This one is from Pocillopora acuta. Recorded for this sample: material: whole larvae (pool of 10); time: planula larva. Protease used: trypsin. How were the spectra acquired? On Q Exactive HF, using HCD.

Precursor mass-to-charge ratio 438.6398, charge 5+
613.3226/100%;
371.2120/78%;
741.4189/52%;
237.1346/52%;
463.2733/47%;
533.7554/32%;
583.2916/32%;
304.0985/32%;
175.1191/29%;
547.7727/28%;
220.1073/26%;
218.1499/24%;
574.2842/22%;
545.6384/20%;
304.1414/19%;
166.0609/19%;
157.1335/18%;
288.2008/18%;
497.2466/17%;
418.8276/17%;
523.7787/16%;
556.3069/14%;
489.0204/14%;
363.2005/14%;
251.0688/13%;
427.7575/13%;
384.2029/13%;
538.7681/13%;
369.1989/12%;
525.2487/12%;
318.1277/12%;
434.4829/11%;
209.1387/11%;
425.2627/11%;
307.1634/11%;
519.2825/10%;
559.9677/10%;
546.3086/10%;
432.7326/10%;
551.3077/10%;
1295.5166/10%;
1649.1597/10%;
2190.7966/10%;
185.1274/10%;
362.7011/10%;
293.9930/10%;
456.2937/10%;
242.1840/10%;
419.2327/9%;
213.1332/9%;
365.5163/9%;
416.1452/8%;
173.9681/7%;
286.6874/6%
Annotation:
175.12  y1
288.20  y2
425.26  y3
213.13  y3^2
556.31  y4
613.32  y5
307.16  y5^2
741.42  y6
371.21  y6^2
427.76  y7^2
463.27  y8^2
559.97  y15^3
418.83  y18^5
237.13  b2
384.20  b3
432.73  b7^2
497.25  b8^2
547.77  b9^2
365.52  b9^3
583.29  b10^2
362.70  y6-NH3^2
538.77  b9-H2O^2
574.28  b10-H2O^2
209.14  a2
157.13  int(AI-CO)
185.13  int(AI)
242.18  int(IK)
Candidate: VHFKNTHETAVAIKGMHIR - high
Chemical formula: C97H157N31O25S | Error: -2.8 ppm | Bonds covered: 16 of 18 | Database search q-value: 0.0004 | Observed mass: 2188.163 Da